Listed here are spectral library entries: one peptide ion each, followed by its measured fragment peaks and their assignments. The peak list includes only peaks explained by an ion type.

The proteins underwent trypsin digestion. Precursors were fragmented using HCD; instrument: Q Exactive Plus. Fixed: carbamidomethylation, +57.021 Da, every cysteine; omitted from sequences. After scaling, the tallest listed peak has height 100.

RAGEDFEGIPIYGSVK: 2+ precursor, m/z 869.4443
120.080 ... 16.8 = F immonium
129.102 ... 41.1 = y1-H2O
130.086 ... 21.4 = y1-NH3
136.075 ... 36.8 = Y immonium
147.112 ... 35.2 = y1
183.148 ... 20.9 = int. IP-CO
211.142 ... 15.0 = int. IP
246.179 ... 13.8 = y2
333.211 ... 9.9 = y3
374.204 ... 8.4 = int. PIY
390.232 ... 23.6 = y4
518.255 ... 8.1 = int. PIYGS
529.234 ... 29.5 = b5
553.294 ... 28.1 = y5
763.429 ... 48.1 = y7
805.334 ... 10.5 = b7
860.427 ... 22.0 = p-H2O^2
860.929 ... 26.9 = p-NH3^2
862.363 ... 21.8 = b8
947.450 ... 43.1 = a9
975.446 ... 100.0 = b9
1157.585 ... 16.6 = a11
1185.584 ... 29.9 = b11
1320.645 ... 8.3 = a12
1348.645 ... 12.6 = b12
1405.662 ... 10.9 = b13
1492.689 ... 10.1 = b14
1563.771 ... 10.1 = y15-H2O
Confidence: 0.99

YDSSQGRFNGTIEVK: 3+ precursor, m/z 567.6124
120.081 ... 11.2 = F immonium
129.102 ... 29.0 = y1-H2O
130.086 ... 15.7 = y1-NH3
136.075 ... 100.0 = Y immonium
147.112 ... 27.5 = y1
215.139 ... 4.3 = int. TI
228.169 ... 3.6 = y2-H2O
243.133 ... 3.1 = int. IE
246.180 ... 21.8 = y2
251.102 ... 19.7 = a2
279.097 ... 15.8 = b2
357.213 ... 6.0 = y3-H2O
375.223 ... 3.2 = y3
560.809 ... 5.1 = y10^2
624.835 ... 4.9 = y11^2
668.352 ... 6.6 = y12^2
702.862 ... 3.1 = y13-H2O^2
703.359 ... 3.9 = y13-NH3^2
711.868 ... 22.7 = y13^2
760.380 ... 4.1 = y14-H2O^2
769.381 ... 16.0 = y14^2
Confidence: 0.99

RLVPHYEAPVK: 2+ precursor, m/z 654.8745
102.055 ... 30.0 = E immonium
110.071 ... 30.3 = H immonium
129.102 ... 100.0 = y1-H2O
130.086 ... 41.6 = y1-NH3
136.075 ... 62.7 = Y immonium
147.112 ... 90.7 = y1
302.188 ... 17.8 = b5^2
343.233 ... 43.2 = y3
369.259 ... 22.8 = b3
414.268 ... 23.9 = y4
448.241 ... 35.7 = b7^2
483.761 ... 35.7 = b8^2
895.478 ... 32.6 = b7
966.508 ... 34.6 = b8
Confidence: 0.99

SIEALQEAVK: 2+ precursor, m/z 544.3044
84.045 ... 10.6 = E-H2O immonium
84.081 ... 28.3 = K-NH3 immonium
86.097 ... 100.0 = L/I immonium
101.071 ... 8.0 = Q immonium
102.055 ... 13.8 = E immonium
129.102 ... 44.3 = y1-H2O
130.086 ... 18.0 = y1-NH3
143.118 ... 8.6 = int. AV-CO
147.112 ... 33.5 = y1
157.134 ... 5.2 = int. AL-CO
171.112 ... 5.3 = int. AV
173.128 ... 72.7 = a2
185.128 ... 4.6 = int. AL
201.123 ... 25.5 = b2
246.180 ... 4.8 = y2
317.218 ... 25.4 = y3
557.294 ... 4.3 = y5-NH3
574.319 ... 5.3 = y5
687.405 ... 5.6 = y6
758.441 ... 9.2 = y7
887.482 ... 17.0 = y8
Confidence: 0.99